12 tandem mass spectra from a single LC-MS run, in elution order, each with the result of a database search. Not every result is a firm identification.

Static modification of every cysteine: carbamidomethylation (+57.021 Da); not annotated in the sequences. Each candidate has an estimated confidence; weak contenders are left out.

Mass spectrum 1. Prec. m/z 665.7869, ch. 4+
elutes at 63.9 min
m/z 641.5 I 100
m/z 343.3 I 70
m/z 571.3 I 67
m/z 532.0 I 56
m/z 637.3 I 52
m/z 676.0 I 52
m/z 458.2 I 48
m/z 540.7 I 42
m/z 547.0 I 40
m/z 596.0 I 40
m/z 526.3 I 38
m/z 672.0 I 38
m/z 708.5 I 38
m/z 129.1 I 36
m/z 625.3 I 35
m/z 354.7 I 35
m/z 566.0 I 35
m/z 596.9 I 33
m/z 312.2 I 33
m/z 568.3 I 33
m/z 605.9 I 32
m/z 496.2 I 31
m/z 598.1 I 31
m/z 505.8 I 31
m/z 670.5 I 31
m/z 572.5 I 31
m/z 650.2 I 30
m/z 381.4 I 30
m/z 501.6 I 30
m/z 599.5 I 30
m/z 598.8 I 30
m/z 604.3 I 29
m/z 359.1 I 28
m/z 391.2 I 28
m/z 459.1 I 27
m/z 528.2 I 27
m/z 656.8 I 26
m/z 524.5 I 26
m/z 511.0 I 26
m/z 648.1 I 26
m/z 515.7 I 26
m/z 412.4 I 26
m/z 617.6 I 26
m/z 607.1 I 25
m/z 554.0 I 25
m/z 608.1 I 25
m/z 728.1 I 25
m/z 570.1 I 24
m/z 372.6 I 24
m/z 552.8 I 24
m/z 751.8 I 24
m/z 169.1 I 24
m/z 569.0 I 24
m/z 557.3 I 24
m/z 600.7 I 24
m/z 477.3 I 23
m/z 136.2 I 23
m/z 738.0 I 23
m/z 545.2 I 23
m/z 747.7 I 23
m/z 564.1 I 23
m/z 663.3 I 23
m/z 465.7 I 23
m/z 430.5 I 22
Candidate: S[Phospho]NQKPSHSDEQFDQEDHIDAPR - medium, 80% or SNQKPSHS[Phospho]DEQFDQEDHIDAPR - very low, 15%
The peaks do not settle the modification site.
Assignments for the leading candidate: 312.2 b3-H3PO4; 343.3 y3; 381.4 b7-H3PO4++; 412.4 y7++; 430.5 b7++; 458.2 y4; 571.3 y5; 596.0 b10++; 641.5 precursor-H3PO4++++; 672.0 y11++; 708.5 y6

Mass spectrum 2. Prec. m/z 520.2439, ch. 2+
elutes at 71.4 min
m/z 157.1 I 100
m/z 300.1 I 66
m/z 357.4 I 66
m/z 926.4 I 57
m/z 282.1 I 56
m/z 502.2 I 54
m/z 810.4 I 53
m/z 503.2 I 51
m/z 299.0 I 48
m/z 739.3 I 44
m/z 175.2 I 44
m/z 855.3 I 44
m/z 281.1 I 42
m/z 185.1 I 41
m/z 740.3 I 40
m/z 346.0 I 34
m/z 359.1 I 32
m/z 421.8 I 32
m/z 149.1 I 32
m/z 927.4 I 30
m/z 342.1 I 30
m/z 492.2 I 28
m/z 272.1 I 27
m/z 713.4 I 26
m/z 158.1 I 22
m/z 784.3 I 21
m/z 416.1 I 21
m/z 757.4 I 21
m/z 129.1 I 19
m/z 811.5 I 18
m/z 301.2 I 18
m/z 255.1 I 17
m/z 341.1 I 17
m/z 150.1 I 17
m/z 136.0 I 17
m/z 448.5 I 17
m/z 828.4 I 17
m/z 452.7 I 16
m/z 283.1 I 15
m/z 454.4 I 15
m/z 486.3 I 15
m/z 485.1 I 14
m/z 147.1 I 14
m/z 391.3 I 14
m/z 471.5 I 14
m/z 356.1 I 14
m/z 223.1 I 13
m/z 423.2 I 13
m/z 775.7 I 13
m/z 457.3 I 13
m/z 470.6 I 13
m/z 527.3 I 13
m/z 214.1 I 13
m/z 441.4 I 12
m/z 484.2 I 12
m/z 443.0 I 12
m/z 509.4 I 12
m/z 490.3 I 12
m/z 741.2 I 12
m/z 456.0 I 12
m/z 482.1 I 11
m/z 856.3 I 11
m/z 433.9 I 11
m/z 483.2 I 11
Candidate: IADDTS[Phospho]PLK - fairly high, 90% or IADDT[Phospho]SPLK - very low, 10%
The peaks do not settle the modification site.
Assignments for the leading candidate: 129.1 y1-H2O; 147.1 y1; 157.1 a2; 185.1 b2; 272.1 a3; 282.1 b3-H2O; 300.1 b3; 357.4 y3; 471.5 precursor-H3PO4++; 527.3 y5-H3PO4; 740.3 y6; 741.2 y6 M+1; 757.4 y7-H3PO4; 828.4 y8-H3PO4; 855.3 y7; 856.3 y7 M+1; 926.4 y8; 927.4 y8 M+1

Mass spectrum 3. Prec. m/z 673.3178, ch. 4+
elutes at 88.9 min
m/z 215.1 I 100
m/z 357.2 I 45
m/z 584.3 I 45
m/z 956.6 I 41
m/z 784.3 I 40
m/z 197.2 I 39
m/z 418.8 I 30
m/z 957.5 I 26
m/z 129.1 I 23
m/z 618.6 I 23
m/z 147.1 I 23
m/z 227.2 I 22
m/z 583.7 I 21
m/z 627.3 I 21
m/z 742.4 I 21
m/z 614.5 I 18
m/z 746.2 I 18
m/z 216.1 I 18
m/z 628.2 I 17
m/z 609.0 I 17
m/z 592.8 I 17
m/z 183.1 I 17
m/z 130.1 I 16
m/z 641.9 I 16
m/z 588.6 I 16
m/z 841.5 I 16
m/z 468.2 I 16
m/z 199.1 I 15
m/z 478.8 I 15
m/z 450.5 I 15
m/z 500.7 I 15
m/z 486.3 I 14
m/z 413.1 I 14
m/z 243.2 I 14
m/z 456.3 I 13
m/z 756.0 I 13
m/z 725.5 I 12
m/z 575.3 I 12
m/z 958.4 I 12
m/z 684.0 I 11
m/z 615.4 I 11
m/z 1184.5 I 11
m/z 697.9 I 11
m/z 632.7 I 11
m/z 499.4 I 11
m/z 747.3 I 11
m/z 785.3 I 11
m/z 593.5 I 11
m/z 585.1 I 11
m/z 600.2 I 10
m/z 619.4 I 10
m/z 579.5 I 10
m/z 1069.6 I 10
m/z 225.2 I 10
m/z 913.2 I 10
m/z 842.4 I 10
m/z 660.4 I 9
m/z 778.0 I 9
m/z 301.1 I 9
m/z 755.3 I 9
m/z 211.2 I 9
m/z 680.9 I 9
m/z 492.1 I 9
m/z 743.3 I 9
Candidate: ELPEYHTEENDS[Phospho]PIDVQKEPIK - low, 55% or ELPEYHT[Phospho]EENDSPIDVQKEPIK - very low, 30% or ELPEY[Phospho]HTEENDSPIDVQKEPIK - very low, 15%
The peaks do not settle the modification site.
Assignments for the leading candidate: 129.1 y1-H2O; 147.1 y1; 215.1 a2; 357.2 y3; 478.8 y8++; 486.3 y4; 584.3 y10++; 614.5 y5; 742.4 y6; 743.3 y6 M+1; 784.3 y19+++ or y20-H3PO4+++; 841.5 y7; 842.4 y7 M+1; 956.6 y8; 957.5 y8 M+1; 1069.6 y9

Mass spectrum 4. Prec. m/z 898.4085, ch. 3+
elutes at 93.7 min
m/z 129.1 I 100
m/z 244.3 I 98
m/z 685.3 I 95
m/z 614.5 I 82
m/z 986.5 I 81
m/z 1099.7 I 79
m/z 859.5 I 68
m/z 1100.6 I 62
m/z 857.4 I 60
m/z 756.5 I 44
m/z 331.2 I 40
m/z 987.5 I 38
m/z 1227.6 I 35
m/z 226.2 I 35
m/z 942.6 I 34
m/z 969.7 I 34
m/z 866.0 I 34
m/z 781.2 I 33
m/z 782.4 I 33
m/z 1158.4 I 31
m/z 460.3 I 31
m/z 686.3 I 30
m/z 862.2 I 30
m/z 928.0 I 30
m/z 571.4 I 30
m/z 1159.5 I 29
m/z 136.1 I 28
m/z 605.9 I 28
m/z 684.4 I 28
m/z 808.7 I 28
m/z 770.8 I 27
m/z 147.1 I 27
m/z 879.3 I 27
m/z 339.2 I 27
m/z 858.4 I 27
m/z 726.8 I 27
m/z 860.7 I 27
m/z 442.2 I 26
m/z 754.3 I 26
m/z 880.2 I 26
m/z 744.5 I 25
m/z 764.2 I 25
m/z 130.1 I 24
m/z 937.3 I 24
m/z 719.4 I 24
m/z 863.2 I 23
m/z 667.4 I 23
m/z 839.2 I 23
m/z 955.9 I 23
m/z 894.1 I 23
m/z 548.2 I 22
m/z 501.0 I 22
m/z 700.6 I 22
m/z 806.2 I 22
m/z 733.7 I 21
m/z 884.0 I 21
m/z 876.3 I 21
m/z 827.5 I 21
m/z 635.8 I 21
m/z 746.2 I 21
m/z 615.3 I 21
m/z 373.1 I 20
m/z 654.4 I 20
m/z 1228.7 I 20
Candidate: GDNNSSHS[Phospho]PIS[Phospho]PLKIETAPQESPK - low, 50% or GDNNS[Phospho]SHSPIS[Phospho]PLKIETAPQESPK - very low, 30% or GDNNSS[Phospho]HSPIS[Phospho]PLKIETAPQESPK - very low, 15%
The peaks do not settle the modification site.
Assignments for the leading candidate: 129.1 y1-H2O; 147.1 y1; 226.2 y2-H2O; 244.3 y2; 331.2 y3; 373.1 a4; 442.2 y4-H2O; 460.3 y4; 605.9 y16+++; 614.5 y11++; 685.3 y6; 686.3 y6 M+1; 719.4 y13++; 733.7 b13++; 756.5 y7; 781.2 b8-H3PO4; 857.4 y8; 858.4 y8 M+1; 859.5 y15++; 862.2 b8-NH3; 866.0 precursor-H3PO4+++; 879.3 b8; 942.6 y17-H3PO4++; 955.9 b18-H3PO4++; 969.7 b17++; 986.5 y9; 987.5 y9 M+1; 1099.7 y10; 1100.6 y10 M+1; 1158.4 b11-H3PO4; 1159.5 b11-H3PO4 M+1; 1227.6 y11; 1228.7 y11 M+1

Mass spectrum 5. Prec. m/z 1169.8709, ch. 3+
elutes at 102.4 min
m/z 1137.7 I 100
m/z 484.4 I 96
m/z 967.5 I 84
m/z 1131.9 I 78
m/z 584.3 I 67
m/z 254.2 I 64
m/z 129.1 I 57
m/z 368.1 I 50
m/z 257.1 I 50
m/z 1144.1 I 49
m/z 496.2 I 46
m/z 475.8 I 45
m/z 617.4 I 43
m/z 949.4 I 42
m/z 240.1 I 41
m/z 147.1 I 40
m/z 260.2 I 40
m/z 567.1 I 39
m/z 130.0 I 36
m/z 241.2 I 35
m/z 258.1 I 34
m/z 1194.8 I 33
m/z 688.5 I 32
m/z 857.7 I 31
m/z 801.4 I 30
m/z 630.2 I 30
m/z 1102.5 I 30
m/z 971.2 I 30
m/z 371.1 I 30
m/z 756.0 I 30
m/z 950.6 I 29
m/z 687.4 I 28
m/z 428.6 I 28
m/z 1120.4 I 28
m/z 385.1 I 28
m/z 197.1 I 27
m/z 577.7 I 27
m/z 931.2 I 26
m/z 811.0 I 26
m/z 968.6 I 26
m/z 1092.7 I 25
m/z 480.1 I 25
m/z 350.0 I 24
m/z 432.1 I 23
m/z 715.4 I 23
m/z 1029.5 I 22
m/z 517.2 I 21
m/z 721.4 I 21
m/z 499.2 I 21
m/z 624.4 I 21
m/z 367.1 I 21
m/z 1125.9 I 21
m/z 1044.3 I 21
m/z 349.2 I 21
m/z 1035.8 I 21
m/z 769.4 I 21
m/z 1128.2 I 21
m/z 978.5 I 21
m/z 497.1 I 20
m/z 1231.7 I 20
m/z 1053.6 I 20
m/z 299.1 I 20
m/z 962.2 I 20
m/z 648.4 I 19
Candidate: RPSQDGRST[Phospho]PVLYNCENEYSCINGIQELK - medium, 70% or RPSQDGRS[Phospho]TPVLYNCENEYSCINGIQELK - very low, 20%
The peaks do not settle the modification site.
Assignments for the leading candidate: 129.1 a1; 147.1 y1; 254.2 b2; 260.2 y2; 371.1 y3-H2O; 484.4 b9-H3PO4++; 517.2 y4; 584.3 b5; 687.4 y6; 769.4 b13++ or a7; 801.4 y7; 857.7 b15-H3PO4++; 967.5 b9-H3PO4; 968.6 b9-H3PO4 M+1; 971.2 b16++; 1092.7 b18++; 1137.7 precursor-H3PO4+++

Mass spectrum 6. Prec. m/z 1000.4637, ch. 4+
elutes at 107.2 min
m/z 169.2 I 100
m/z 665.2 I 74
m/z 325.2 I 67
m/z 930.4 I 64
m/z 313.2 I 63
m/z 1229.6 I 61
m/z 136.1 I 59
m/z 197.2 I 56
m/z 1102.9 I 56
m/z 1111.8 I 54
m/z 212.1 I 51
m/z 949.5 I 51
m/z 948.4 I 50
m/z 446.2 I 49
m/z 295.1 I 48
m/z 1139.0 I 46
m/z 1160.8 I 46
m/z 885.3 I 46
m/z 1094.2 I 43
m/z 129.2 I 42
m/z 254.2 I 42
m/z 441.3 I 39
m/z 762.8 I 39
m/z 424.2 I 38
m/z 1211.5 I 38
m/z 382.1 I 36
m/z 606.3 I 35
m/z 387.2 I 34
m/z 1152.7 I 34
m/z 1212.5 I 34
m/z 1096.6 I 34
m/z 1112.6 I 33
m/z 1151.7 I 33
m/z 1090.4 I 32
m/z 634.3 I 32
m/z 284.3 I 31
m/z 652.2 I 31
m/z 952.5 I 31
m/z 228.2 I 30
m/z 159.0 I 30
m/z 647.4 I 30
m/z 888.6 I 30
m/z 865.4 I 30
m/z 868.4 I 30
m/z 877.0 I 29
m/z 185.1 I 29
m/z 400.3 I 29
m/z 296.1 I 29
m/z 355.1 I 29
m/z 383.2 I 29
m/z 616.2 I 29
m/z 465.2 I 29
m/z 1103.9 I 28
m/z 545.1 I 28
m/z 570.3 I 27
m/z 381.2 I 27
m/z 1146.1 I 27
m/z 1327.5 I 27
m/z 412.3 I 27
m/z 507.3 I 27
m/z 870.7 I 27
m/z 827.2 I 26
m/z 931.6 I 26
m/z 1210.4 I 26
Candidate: ASLDYDPSVPNTSYAPVQSASPVVKPTDNTS[Phospho]SSS[Phospho]NKK - very low, 15% or ASLDYDPSVPNTSYAPVQSASPVVKPTDNTSS[Phospho]SS[Phospho]NKK - very low, 10% or ASLDYDPSVPNTSYAPVQSASPVVKPTDNTS[Phospho]SS[Phospho]SNKK - very low, 10% or ASLDYDPSVPNTSYAPVQSASPVVKPTDNTSS[Phospho]S[Phospho]SNKK - very low, 5%
The peaks do not settle the modification site.
Assignments for the leading candidate: 129.2 y1-H2O; 136.1 immonium Y; 159.0 b2; 387.2 b4; 400.3 y7-H3PO4++; 545.1 y5-H3PO4; 665.2 b6; 827.2 y14++ or y15-H3PO4++; 948.4 b9; 1111.8 y20++; 1160.8 y21++ or y22-H3PO4++; 1210.4 y10-NH3; 1327.5 y12-H3PO4 or b26-H2O++

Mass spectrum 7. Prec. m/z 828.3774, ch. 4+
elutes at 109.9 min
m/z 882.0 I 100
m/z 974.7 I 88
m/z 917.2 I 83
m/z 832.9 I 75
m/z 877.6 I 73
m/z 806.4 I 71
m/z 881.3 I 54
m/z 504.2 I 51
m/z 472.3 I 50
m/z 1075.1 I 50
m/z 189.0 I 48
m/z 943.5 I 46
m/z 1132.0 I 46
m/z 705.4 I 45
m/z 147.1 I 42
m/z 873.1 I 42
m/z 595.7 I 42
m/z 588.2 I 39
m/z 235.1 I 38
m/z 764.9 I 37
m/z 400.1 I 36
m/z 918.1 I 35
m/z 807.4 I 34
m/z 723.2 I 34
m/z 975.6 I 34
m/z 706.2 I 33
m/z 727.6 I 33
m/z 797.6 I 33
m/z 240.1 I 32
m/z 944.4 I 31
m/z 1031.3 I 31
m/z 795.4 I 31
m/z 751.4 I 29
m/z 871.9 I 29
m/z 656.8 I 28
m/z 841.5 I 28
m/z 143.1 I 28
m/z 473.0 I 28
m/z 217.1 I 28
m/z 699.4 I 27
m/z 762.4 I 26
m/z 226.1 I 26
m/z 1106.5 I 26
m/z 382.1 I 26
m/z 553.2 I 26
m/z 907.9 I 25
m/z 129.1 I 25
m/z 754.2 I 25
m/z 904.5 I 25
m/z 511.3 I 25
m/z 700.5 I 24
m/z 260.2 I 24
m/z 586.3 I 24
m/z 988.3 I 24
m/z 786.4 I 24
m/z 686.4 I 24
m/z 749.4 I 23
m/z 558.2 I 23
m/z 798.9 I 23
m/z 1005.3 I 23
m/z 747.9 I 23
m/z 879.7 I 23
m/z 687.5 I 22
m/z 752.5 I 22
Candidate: STST[Phospho]NDFSENSLDAPHDQEVIHTSNPFLK - very low, 35% or STSTNDFS[Phospho]ENSLDAPHDQEVIHTSNPFLK - very low, 35% or STSTNDFSENS[Phospho]LDAPHDQEVIHTSNPFLK - very low, 20% or STS[Phospho]TNDFSENSLDAPHDQEVIHTSNPFLK - very low, 5%
The peaks do not settle the modification site.
Assignments for the leading candidate: 129.1 y1-H2O; 147.1 y1; 189.0 b2; 260.2 y2; 472.3 y8++; 504.2 y4; 553.2 b5-H2O; 588.2 b6-H3PO4 or y15+++; 705.4 y6; 806.4 y7; 807.4 y7 M+1; 832.9 y14++; 881.3 y15++; 907.9 y16-H2O++; 917.2 y16++; 943.5 y8; 944.4 y8 M+1; 974.7 y17++; 1005.3 b18-NH3++ or b18-H2O++; 1031.3 y18++ or b9-H2O; 1132.0 y20++

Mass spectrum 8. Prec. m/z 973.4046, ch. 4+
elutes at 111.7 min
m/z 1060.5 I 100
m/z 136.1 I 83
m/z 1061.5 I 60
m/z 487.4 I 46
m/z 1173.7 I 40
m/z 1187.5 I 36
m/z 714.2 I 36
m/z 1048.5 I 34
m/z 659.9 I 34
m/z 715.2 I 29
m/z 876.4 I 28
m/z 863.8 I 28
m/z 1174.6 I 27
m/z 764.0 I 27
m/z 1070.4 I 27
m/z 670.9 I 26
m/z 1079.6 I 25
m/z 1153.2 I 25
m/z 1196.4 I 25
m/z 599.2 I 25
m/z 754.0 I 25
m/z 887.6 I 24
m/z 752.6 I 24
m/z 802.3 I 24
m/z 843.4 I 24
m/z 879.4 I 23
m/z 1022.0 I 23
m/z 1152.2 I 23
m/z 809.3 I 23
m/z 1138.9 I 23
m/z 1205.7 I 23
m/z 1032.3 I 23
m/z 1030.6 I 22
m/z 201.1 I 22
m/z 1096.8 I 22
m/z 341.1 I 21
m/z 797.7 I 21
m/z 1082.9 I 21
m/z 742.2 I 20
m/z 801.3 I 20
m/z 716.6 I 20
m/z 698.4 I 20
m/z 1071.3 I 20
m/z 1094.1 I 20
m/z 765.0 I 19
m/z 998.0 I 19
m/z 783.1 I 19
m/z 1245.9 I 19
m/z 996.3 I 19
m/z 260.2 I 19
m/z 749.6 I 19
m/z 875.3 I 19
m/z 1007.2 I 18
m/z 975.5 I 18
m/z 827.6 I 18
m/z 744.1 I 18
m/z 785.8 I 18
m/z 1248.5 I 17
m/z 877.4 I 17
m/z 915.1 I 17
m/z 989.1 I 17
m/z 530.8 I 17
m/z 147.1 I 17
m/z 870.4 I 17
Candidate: EAEHMNDRSS[Phospho]SKS[Phospho]QDDDYYVSLLSPNEEEDIK - very low, 10% or EAEHMNDRSS[Phospho]S[Phospho]KSQDDDYYVSLLSPNEEEDIK - very low, 10% or EAEHMNDRSSS[Phospho]KS[Phospho]QDDDYYVSLLSPNEEEDIK - very low, 10% or EAEHMNDRS[Phospho]SSKS[Phospho]QDDDYYVSLLSPNEEEDIK - very low, 10%
The peaks do not settle the modification site.
Assignments for the leading candidate: 136.1 immonium Y; 147.1 y1; 201.1 b2; 260.2 y2; 487.4 y8++; 530.8 y9++; 659.9 b16+++; 698.4 b17+++; 809.3 b7-H2O; 876.4 y7; 877.4 y7 M+1; 998.0 b17-H3PO4++; 1060.5 y9; 1061.5 y9 M+1; 1070.4 b9; 1071.3 b9 M+1; 1079.6 b18-H3PO4++; 1173.7 y10; 1174.6 y10 M+1

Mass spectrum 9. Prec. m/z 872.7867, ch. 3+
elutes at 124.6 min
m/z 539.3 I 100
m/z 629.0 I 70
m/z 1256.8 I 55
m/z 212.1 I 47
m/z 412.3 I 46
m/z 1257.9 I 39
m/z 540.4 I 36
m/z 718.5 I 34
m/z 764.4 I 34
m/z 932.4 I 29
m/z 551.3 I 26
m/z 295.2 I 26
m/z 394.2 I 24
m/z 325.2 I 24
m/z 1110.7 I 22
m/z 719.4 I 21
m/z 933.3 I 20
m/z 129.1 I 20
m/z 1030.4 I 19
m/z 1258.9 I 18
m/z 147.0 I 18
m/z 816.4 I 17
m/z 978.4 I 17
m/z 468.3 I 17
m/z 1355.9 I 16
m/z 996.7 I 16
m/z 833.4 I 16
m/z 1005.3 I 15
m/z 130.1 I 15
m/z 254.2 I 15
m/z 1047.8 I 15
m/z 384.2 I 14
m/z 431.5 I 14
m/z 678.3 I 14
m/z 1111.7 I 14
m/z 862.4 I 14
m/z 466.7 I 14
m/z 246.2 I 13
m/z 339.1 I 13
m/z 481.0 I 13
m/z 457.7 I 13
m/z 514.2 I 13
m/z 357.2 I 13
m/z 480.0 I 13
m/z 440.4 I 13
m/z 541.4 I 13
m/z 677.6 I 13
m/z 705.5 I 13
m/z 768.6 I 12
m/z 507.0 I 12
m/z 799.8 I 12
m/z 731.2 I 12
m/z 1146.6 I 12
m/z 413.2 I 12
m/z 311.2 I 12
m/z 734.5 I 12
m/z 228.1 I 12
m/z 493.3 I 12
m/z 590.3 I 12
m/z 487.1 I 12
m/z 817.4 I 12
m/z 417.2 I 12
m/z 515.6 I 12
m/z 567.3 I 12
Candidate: T[Phospho]GLGTPNQQVSVPNIVS[Phospho]PKPPVVK - low, 60% or TGLGT[Phospho]PNQQVSVPNIVS[Phospho]PKPPVVK - very low, 35% or TGLGTPNQQVS[Phospho]VPNIVS[Phospho]PKPPVVK - very low, 5%
The peaks do not settle the modification site.
Assignments for the leading candidate: 147.0 y1; 228.1 y2-H2O; 246.2 y2; 311.2 b4-H3PO4; 412.3 b5-H3PO4; 413.2 b5-H3PO4 M+1; 417.2 y8-H3PO4++; 466.7 y9-H3PO4++ or y8++; 539.3 y5; 540.4 y5 M+1; 590.3 y16+++; 629.0 y12-H3PO4++; 678.3 y12++ or y13-H3PO4++; 718.5 y13-H2O++; 764.4 y7; 833.4 y8-H3PO4; 978.4 b10-H3PO4; 996.7 y18-H2O++; 1030.4 y9 or b19-H2O++

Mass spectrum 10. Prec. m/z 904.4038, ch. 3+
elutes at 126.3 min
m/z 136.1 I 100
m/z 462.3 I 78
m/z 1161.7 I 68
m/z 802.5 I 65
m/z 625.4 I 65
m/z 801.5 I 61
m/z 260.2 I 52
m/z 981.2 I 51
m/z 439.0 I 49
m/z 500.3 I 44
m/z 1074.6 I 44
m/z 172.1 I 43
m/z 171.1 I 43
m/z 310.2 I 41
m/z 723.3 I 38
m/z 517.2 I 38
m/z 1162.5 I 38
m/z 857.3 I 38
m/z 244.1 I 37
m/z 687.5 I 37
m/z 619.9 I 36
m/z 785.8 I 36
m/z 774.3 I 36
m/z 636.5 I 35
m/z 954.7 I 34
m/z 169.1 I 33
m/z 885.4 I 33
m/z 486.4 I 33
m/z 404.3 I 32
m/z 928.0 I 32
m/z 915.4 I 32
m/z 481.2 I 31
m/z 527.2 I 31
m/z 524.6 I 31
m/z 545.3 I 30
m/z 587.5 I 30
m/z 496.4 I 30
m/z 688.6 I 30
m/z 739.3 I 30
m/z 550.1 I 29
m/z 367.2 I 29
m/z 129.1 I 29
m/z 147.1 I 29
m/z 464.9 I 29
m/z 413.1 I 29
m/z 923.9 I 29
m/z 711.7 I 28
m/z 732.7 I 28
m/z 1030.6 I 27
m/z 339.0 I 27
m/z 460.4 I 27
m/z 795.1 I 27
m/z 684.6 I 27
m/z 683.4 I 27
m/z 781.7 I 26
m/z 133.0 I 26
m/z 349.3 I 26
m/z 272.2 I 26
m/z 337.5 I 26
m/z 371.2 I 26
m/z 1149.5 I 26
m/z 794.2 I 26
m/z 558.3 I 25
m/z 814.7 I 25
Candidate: ST[Phospho]PVLYNCENEYSCINGIQELK - low, 60% or S[Phospho]TPVLYNCENEYSCINGIQELK - very low, 15% or STPVLY[Phospho]NCENEYSCINGIQELK - very low, 5%
The peaks do not settle the modification site.
Assignments for the leading candidate: 129.1 y1-H2O; 136.1 immonium Y; 147.1 y1; 171.1 b2-H3PO4; 260.2 y2; 367.2 b4-H3PO4; 371.2 y3-H2O or b6++; 517.2 y4; 687.5 y6; 801.5 y7; 1074.6 y9; 1161.7 y10; 1162.5 y10 M+1

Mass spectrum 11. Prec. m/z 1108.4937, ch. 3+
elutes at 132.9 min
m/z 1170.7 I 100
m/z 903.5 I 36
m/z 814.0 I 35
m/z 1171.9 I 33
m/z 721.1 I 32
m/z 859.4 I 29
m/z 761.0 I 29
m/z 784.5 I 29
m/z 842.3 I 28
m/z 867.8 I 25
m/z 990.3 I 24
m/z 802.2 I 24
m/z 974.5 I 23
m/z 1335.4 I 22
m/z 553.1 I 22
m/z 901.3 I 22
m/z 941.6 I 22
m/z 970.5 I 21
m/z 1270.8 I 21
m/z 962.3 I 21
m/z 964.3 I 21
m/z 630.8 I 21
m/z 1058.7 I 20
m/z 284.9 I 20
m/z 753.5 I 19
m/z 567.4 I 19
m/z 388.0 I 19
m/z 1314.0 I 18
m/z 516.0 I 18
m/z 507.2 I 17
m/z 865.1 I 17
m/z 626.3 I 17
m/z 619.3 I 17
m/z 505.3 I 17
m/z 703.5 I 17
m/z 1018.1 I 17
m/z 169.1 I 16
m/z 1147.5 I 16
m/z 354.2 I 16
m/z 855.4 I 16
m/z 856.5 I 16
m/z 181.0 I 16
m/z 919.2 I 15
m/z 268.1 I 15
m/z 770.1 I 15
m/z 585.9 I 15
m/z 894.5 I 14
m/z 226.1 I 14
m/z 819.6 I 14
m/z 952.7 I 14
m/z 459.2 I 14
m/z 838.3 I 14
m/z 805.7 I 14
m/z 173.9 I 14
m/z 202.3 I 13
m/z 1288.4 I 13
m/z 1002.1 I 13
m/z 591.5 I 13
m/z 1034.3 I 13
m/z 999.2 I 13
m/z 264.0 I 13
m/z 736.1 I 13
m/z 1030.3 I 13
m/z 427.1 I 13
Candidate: KGS[Phospho]GEDDEEETETT[Phospho]PTSTVPVATIAQETLK - very low, 15% or KGSGEDDEEET[Phospho]ETT[Phospho]PTSTVPVATIAQETLK - very low, 10% or KGSGEDDEEETETT[Phospho]PTS[Phospho]TVPVATIAQETLK - very low, 10% or KGS[Phospho]GEDDEEETETTPTS[Phospho]TVPVATIAQETLK - very low, 5%
The peaks do not settle the modification site.
Assignments for the leading candidate: 169.1 b2-NH3; 585.9 y11++; 903.5 y8; 919.2 y17++; 974.5 y9; 1034.3 y19++; 1170.7 y11; 1288.4 b12-H3PO4

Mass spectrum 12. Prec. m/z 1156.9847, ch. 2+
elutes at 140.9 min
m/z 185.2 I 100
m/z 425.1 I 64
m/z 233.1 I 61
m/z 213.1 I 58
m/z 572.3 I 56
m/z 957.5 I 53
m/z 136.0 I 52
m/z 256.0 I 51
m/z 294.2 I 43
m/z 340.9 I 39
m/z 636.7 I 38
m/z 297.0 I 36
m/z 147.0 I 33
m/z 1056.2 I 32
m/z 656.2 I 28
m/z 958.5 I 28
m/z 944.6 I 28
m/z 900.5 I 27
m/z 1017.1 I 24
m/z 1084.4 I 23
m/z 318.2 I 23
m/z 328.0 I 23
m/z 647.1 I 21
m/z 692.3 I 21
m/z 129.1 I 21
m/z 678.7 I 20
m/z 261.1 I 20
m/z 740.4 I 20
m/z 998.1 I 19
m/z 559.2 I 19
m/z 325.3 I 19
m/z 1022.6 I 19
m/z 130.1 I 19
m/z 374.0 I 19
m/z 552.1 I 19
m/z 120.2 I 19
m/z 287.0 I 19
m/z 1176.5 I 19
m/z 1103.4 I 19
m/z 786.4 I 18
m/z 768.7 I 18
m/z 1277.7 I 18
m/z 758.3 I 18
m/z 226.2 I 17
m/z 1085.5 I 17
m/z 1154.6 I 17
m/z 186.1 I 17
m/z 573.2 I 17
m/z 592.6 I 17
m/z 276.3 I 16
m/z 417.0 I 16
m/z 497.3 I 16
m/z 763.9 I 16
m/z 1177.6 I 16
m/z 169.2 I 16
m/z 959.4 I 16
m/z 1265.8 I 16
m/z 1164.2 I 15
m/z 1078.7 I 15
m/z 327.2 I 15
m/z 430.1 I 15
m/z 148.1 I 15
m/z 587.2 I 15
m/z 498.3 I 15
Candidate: IVDPYGGS[Phospho]DDEQGDNVFMFK - medium, 65% or IVDPY[Phospho]GGSDDEQGDNVFMFK - very low, 25%
The peaks do not settle the modification site.
Assignments for the leading candidate: 120.2 immonium F; 129.1 y1-H2O; 136.0 immonium Y; 147.0 y1; 185.2 a2; 213.1 b2; 294.2 y2; 328.0 b3; 425.1 y3 or b4; 572.3 y4; 573.2 y4 M+1; 900.5 y7; 957.5 y8; 958.5 y8 M+1

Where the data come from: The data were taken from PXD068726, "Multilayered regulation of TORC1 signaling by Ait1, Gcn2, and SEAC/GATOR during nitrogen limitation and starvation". This sample is of Saccharomyces cerevisiae origin. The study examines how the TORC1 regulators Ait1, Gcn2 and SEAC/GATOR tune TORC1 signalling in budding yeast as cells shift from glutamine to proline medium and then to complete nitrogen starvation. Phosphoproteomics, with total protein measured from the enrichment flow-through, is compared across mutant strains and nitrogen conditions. Proteolytic enzyme: trypsin. The instrument was Orbitrap Fusion Lumos. Low-resolution MS/MS; allow 0.5 m/z on fragment masses.